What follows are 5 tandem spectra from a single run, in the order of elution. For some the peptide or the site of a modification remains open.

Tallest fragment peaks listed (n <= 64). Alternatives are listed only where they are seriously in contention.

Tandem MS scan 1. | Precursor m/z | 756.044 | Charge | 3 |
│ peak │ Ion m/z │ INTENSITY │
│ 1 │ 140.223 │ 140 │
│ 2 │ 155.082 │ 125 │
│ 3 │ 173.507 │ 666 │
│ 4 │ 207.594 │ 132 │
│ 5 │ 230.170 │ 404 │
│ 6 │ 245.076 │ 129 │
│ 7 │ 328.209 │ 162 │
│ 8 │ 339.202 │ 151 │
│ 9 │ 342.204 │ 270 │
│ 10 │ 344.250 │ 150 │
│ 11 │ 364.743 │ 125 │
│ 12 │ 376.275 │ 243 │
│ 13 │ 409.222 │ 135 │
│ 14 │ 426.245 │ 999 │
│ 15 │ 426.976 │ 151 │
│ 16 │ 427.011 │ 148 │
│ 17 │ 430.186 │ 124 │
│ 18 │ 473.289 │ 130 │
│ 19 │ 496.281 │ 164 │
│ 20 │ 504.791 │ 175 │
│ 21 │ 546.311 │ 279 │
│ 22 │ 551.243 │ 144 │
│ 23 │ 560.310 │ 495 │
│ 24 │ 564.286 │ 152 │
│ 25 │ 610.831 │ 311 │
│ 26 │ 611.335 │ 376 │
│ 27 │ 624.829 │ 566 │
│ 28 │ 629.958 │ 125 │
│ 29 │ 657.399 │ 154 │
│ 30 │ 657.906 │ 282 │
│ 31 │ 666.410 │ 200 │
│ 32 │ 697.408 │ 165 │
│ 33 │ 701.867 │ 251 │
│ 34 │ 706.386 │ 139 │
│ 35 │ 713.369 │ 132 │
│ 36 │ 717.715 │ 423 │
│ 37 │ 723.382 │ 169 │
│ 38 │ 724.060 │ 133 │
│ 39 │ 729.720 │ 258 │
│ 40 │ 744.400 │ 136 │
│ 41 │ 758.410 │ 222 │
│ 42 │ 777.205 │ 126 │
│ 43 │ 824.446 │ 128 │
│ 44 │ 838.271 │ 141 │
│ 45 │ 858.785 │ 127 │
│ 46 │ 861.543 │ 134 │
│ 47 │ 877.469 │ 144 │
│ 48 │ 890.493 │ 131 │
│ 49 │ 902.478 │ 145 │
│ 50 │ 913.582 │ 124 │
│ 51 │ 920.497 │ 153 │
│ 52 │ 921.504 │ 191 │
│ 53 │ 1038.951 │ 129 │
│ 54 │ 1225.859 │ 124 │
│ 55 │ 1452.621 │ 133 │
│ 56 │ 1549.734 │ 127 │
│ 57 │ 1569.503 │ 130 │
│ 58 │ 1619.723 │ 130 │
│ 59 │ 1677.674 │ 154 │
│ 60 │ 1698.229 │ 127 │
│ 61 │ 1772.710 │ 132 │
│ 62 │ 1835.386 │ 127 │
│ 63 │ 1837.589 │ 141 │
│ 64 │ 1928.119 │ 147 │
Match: [+229.1629]-RPAEPGGPQEPGLASS[+79.9663]PPGR
Probability: 80%
Other possibilities: [+229.1629]-RPAEPGGPQEPGLAS[+79.9663]SPPGR (confidence 10%)
Identified fragments (top candidate):
whole tag	230.170
int. PGLA	339.202
b4++	342.204
y4-NH3+	409.222
y4+	426.245
b8++	496.281
b9++	560.310
b10++	624.829
b12++	701.867
p-H3PO4+++	723.382
b13++	758.410
b7-NH3+	877.469
y10-H3PO4+	920.497

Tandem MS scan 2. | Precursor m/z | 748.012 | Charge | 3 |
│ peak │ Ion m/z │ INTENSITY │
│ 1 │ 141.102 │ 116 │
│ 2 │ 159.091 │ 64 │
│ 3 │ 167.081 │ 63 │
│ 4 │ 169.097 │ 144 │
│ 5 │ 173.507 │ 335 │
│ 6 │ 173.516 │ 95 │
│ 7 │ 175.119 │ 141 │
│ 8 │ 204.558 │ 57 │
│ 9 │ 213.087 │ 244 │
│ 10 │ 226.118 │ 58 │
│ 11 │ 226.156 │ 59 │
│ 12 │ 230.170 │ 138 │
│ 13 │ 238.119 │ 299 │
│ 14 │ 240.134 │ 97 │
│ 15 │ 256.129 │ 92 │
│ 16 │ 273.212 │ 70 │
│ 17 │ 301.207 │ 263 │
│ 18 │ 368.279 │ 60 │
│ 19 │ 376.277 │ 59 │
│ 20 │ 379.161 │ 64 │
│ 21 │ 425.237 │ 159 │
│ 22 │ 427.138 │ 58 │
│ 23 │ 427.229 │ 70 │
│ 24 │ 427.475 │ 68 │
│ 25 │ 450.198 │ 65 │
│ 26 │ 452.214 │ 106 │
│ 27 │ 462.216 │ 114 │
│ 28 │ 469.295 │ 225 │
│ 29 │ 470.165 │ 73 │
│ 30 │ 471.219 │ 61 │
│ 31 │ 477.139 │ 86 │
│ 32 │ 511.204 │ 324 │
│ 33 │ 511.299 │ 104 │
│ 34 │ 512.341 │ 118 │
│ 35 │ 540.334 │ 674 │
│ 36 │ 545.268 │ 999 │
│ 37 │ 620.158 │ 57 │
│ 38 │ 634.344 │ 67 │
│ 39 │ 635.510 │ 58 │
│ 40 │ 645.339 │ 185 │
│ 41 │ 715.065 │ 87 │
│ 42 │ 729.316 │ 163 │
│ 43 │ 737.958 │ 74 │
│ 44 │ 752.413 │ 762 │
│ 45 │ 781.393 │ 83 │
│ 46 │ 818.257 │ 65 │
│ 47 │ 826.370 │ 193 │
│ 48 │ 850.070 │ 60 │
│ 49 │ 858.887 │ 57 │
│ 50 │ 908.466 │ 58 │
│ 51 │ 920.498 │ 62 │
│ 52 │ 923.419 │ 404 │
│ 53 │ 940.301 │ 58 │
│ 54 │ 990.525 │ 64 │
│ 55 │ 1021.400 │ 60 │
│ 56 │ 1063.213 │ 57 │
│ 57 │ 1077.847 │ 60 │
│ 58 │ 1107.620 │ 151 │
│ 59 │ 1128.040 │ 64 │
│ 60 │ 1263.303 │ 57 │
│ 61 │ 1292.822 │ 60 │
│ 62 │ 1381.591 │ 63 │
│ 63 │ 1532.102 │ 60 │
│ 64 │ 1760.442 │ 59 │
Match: [+229.1629]-APAAPDPASVDPPS[+79.9663]DPSADR
Probability: 99%
Mods: a TMT 6/10/11-plex tag on the N-terminus and phosphorylation on S14
Identified fragments:
int. PA-CO	141.102
int. PA	169.097
y1+	175.119
int. PD	213.087
whole tag	230.170
int. PAS-H2O	238.119
int. PAA	240.134
int. PAS	256.129
a1+	273.212
b1+	301.207
int. PAAPD	452.214
y9-H3PO4++	462.216
b3+	469.295
int. DPPS[+79.9663]	477.139
y9++	511.204
a4+	512.341
b4+	540.334
y5+	545.268
y7-H3PO4+	729.316
b6+	752.413
y8-H3PO4+	826.370
b8+	920.498
y9-H3PO4+	923.419
y9+	1021.400

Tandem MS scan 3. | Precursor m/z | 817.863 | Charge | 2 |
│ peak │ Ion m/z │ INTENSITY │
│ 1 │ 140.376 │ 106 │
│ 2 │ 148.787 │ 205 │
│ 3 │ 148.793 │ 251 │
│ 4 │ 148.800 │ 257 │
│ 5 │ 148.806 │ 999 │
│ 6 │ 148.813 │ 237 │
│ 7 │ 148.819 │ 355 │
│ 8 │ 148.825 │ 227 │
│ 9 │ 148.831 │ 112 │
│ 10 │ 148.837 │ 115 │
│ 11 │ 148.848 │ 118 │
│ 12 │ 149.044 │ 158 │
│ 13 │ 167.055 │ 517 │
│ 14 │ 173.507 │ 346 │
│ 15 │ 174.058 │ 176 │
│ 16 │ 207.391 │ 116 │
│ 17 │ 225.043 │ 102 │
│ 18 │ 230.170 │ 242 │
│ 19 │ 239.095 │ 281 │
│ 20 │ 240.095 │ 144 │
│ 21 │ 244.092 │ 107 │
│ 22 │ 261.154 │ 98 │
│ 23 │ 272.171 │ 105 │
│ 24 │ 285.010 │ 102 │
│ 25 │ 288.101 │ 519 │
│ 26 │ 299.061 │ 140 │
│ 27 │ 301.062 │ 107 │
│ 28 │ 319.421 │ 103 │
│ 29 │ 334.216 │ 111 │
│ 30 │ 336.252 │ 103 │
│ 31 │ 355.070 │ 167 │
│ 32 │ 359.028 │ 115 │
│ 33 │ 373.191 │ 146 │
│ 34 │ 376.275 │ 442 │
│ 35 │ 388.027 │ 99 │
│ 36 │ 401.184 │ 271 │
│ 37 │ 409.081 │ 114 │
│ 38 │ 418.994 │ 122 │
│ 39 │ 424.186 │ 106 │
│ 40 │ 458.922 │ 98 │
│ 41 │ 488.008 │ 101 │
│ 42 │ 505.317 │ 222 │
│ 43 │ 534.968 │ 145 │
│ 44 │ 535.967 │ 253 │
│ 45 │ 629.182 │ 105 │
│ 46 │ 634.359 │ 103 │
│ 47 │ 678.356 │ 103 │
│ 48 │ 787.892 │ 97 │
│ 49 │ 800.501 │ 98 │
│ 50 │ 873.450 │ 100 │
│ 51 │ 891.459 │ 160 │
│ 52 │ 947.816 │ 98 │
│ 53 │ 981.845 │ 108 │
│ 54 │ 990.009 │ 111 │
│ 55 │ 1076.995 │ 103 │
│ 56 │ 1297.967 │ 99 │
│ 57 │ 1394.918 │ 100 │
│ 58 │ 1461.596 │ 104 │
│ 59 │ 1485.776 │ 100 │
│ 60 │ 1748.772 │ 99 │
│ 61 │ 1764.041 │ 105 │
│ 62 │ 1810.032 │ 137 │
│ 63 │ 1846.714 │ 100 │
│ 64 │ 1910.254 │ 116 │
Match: [+42.0106]-MNLSSAS[+79.9663]STEEK[+229.1629]
Probability: 40%
Other possibilities: [+42.0106]-MNLSSASS[+79.9663]TEEK[+229.1629] (confidence 35%); [+42.0106]-MNLSSASST[+79.9663]EEK[+229.1629] (confidence 15%)
Identified fragments (top candidate):
b1+	174.058
whole tag	230.170
b2+	288.101
a3+	373.191
y1+	376.275
b3+	401.184
y2+	505.317
y3+	634.359
y6-H3PO4+	891.459

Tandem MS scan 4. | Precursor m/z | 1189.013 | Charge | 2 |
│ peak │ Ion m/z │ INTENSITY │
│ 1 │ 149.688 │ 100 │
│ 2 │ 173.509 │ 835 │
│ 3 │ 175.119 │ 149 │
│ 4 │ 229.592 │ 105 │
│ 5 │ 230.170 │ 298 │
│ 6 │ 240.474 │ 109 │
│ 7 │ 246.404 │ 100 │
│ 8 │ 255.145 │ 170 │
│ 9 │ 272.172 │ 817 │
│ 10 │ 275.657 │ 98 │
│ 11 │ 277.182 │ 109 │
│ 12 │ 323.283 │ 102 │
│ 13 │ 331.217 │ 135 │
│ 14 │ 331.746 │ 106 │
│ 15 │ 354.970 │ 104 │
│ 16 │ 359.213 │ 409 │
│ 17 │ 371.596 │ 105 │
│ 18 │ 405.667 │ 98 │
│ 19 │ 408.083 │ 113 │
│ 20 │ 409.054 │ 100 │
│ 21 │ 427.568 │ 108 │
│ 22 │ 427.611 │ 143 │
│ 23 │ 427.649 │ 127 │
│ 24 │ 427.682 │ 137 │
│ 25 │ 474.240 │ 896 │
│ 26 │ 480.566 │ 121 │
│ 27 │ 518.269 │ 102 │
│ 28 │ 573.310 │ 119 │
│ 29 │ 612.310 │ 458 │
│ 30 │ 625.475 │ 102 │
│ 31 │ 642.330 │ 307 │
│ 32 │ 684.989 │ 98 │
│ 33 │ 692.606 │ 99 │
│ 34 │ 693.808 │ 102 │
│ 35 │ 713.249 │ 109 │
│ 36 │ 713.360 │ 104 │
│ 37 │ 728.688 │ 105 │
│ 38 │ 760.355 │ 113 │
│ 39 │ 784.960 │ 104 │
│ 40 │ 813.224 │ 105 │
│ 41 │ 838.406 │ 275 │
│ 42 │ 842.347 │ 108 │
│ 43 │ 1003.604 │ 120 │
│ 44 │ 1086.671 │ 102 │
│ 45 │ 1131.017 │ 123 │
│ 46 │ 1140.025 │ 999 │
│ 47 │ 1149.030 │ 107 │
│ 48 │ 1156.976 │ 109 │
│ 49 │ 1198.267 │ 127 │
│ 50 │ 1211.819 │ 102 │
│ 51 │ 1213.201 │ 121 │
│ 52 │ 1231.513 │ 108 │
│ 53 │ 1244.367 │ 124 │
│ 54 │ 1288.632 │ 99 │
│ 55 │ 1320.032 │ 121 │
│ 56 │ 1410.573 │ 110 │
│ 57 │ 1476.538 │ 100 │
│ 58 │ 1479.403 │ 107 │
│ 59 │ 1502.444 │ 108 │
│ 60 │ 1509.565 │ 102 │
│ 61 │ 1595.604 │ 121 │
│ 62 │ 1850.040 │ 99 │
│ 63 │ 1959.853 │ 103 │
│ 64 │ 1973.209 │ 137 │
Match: [+229.1629]-EDVS[+79.9663]AGEDC[+57.0215]GPLPEGGPEPR
Probability: 99%
Mods: a TMT 6/10/11-plex tag on the N-terminus, phosphorylation on S4 and carbamidomethylation on C9
Identified fragments:
y1+	175.119
whole tag	230.170
y2-NH3+	255.145
y2+	272.172
a1+	331.217
b1+	359.213
b2+	474.240
b3+	573.310
y6+	612.310
b4-H3PO4+	642.330
y8+	838.406
p-H3PO4++	1140.025
b10-H3PO4+	1231.513

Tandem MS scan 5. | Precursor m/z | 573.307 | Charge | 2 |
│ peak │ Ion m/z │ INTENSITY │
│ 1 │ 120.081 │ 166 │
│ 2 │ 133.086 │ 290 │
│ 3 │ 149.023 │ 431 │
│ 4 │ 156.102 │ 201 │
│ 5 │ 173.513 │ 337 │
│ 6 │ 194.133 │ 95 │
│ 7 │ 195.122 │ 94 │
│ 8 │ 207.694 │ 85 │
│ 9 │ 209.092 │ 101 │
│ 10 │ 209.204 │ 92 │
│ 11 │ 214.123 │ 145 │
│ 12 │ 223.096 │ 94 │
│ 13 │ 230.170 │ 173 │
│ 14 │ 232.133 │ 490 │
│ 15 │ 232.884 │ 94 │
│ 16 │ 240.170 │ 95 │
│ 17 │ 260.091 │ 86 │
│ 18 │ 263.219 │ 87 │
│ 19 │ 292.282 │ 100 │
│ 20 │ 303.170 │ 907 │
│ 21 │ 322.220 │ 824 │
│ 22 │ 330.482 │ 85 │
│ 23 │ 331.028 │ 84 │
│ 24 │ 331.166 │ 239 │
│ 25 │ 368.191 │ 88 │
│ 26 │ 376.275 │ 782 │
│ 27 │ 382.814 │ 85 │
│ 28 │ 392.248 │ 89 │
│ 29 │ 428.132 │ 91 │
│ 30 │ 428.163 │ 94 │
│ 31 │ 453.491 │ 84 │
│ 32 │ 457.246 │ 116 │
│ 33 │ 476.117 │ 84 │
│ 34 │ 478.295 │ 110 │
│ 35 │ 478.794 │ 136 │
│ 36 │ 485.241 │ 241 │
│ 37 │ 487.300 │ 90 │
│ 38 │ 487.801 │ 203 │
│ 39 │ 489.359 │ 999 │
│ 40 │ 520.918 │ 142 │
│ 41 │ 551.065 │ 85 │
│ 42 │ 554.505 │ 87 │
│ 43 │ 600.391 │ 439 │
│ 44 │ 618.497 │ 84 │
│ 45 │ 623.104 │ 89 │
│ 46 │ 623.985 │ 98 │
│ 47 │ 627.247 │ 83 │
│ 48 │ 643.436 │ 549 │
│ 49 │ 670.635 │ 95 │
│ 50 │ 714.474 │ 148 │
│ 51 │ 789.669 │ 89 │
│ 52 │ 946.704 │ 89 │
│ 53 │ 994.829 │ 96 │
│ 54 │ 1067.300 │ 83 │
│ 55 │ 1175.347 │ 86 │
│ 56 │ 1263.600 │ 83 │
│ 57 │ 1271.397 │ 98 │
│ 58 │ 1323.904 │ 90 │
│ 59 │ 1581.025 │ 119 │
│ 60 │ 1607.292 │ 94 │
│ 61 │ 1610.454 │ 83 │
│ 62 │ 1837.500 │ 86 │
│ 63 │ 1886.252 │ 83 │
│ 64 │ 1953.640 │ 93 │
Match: unidentified

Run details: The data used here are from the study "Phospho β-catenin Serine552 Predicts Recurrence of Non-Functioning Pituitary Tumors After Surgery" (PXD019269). The sample was taken from Homo sapiens. SDS lysis of frozen tumour tissue, pooling per subgroup, trypsin digestion, TMT 4-plex labelling, basic pH RP fractionation into 12 fractions, TiO2 phosphopeptide enrichment; nanoLC-MS/MS on Orbitrap Fusion/Velos, HCD, data-dependent. Conditions of this sample: material: pituitary tumour tissue; clinical group: non-functioning pituitary tumour; extract: TiO2 phosphopeptide enrichment; tmt channels: non-invasive/non-recurrent (126), invasive (127, 129), recurrent (130); fraction: bRPLC fraction 4. Proteins were proteolysed with trypsin. How were the ions fragmented? By HCD.